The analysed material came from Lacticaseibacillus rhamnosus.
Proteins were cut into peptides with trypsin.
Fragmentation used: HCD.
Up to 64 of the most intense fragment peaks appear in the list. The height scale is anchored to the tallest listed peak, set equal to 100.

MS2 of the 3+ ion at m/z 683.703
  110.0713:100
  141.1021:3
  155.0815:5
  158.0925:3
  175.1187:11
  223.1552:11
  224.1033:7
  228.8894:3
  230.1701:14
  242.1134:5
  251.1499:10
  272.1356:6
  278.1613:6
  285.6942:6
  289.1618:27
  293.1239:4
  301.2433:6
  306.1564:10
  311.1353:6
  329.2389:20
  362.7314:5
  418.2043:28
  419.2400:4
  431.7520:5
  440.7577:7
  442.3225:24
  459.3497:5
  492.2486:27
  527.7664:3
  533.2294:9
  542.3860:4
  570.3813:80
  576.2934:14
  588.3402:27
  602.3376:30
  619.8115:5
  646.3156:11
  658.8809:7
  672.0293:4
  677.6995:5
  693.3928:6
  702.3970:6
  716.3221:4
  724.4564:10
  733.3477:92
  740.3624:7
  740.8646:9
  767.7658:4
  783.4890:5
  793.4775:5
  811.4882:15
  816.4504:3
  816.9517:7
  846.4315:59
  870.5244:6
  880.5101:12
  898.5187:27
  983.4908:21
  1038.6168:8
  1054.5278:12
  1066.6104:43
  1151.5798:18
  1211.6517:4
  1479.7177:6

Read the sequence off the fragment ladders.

Precursor at m/z 683.703 and 3+, hence neutral mass 2048.087 Da.

y ladder, read from the C-terminal end, beginning with water plus a proton (19.018):
y1 175.1187: +156.1009 = R
y2 289.1618: +114.0431 = N
y3 418.2043: +129.0425 = E
y4 533.2294: +115.0251 = D
y5 646.3156: +113.0862 = L/I
y6 733.3477: +87.0321 = S
y7 846.4315: +113.0838 = L/I
y8 983.4908: +137.0593 = H
y9 1054.5278: +71.0370 = A
y10 1151.5798: +97.0520 = P
y(n) 1479.7177: +328.1379 = an unresolved gap
Last y ion to MH+: 569.38 = an unresolved gap

The b ions, taken from the N-terminus, build up from a proton (1.007):
b1 329.2389: +328.2316 = V with the terminal +229.16
b2 442.3225: +113.0836 = L/I
b3 570.3813: +128.0588 = Q
b5 724.4564: +154.0751 = a gap that could be G + P
b6 811.4882: +87.0318 = S
b7 898.5187: +87.0305 = S
b9 1066.6104: +168.0917 = a gap that could be A + P

So far the sequence reads [+229.1629]-VLQ<154.0751>SSPAHLSLDENR, with masses in place of the unread parts. L is written for L/I.

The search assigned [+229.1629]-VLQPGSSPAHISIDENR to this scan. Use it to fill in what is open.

PG weighs 154.074, for the gap of 154.0751.
Calculated mass 2048.085 Da; observed 2048.087 Da.

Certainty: 99%
Fragment assignments:
110.07,imm. H
733.35,y6
570.38,b3
846.43,y7
1066.61,b9
602.34,b10^2
418.20,y3
898.52,b7
492.25,y8^2
289.16,y2
442.32,b2
983.49,y8
329.24,b1
1151.58,y10
811.49,b6
230.17,whole tag
576.29,y10^2
880.51,b7-H2O
1054.53,y9
223.16,int. HI-CO
175.12,y1
646.32,y5
306.16,int. PAH
251.15,int. HI
724.46,b5
740.86,y14^2 13C
533.23,y4
1038.62,a9
658.88,b11^2
740.36,y14^2
224.10,int. PGS-H2O
870.52,a7
272.14,y2-NH3
702.40,b12^2
1479.72,y14
301.24,a1
693.39,b12-H2O^2
793.48,b6-H2O
783.49,a6
677.70,p-H2O^3
242.11,int. PGS
155.08,int. PG
619.81,y11^2
542.39,a3
716.32,y6-NH3
419.24,int. PAHI
816.45,b14^2
527.77,y9^2
158.09,y1-NH3